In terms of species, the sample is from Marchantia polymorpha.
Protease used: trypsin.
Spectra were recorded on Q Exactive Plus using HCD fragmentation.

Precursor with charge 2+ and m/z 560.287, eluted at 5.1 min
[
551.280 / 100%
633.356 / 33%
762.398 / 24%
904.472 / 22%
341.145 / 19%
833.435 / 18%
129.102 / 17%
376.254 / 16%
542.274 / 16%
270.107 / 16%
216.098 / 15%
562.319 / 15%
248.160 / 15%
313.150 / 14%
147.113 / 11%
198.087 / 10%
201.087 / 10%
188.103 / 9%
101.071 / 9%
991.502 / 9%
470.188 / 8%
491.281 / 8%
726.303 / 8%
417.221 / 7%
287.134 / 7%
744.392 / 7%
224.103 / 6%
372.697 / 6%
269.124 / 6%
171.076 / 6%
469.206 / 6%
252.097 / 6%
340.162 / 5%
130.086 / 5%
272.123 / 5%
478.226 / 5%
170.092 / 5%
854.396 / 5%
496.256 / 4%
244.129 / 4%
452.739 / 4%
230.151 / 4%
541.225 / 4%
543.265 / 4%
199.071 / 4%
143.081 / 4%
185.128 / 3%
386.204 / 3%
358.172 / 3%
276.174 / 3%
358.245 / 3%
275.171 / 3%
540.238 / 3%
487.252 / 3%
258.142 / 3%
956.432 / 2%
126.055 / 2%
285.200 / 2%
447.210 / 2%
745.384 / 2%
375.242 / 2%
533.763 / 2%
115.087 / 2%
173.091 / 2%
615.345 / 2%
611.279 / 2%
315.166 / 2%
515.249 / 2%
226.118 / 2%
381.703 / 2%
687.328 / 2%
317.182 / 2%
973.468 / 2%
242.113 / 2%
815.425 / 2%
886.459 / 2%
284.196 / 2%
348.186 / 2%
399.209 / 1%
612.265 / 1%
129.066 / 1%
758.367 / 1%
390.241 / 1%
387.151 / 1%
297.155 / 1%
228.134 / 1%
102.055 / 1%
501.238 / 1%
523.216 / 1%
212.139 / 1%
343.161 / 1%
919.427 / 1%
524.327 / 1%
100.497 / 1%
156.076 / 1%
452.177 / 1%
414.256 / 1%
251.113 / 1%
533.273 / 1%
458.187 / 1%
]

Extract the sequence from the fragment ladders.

Precursor (2+) at m/z 560.287: neutral mass 1118.559 Da.

Series: y; read from: C-terminus; start: water plus a proton (19.018):
y1 147.113: +128.095 = K
y2 248.160: +101.047 = T
y3 376.254: +128.094 = K
y4 491.281: +115.027 = D
y5 562.319: +71.038 = A
y6 633.356: +71.037 = A
y7 762.398: +129.042 = E
y8 833.435: +71.037 = A
y9 904.472: +71.037 = A
y10 991.502: +87.030 = S
Last y -> MH+ (whole peptide): 128.06 = Q

From a start of one proton (1.007), the b ions read from the N-terminal end:
b2 216.098: +215.091 = a gap that may be N + T, or Q + S (this step gives no order)
b3 287.134: +71.036 = A
b4 358.172: +71.038 = A

The assignment is QSAAEAADKTK, and calculation gives its mass as 1118.557 Da.

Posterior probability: 99%
Ion assignments: 147.113 y1, 248.160 y2, 376.254 y3, 491.281 y4, 562.319 y5, 633.356 y6, 317.182 y6^2+, 762.398 y7, 381.703 y7^2+, 833.435 y8, 417.221 y8^2+, 904.472 y9, 452.739 y9^2+, 991.502 y10, 496.256 y10^2+, 216.098 b2, 287.134 b3, 358.172 b4, 129.102 y1-H2O, 130.086 y1-NH3, 230.151 y2-H2O, 358.245 y3-H2O, 615.345 y6-H2O, 744.392 y7-H2O, 372.697 y7-H2O^2+, 815.425 y8-H2O, 886.459 y9-H2O, 487.252 y10-H2O^2+, 198.087 b2-H2O, 199.071 b2-NH3, 269.124 b3-H2O, 270.107 b3-NH3, 340.162 b4-H2O, 341.145 b4-NH3, 469.206 b5-H2O, 470.188 b5-NH3, 540.238 b6-H2O, 541.225 b6-NH3, 611.279 b7-H2O, 612.265 b7-NH3, 726.303 b8-H2O, 854.396 b9-H2O, 956.432 b10-NH3, 478.226 b10-H2O^2+, 101.071 a1, 188.103 a2, 551.280 p-H2O^2+, 115.087 internal AA-CO, 143.081 internal AA, 173.091 internal AE-CO, 201.087 internal AE, 244.129 internal DK, 272.123 internal AAE, 315.166 internal ADK, 343.161 internal AAEA, 386.204 internal AADK, 387.151 internal EAAD, 102.055 imm. E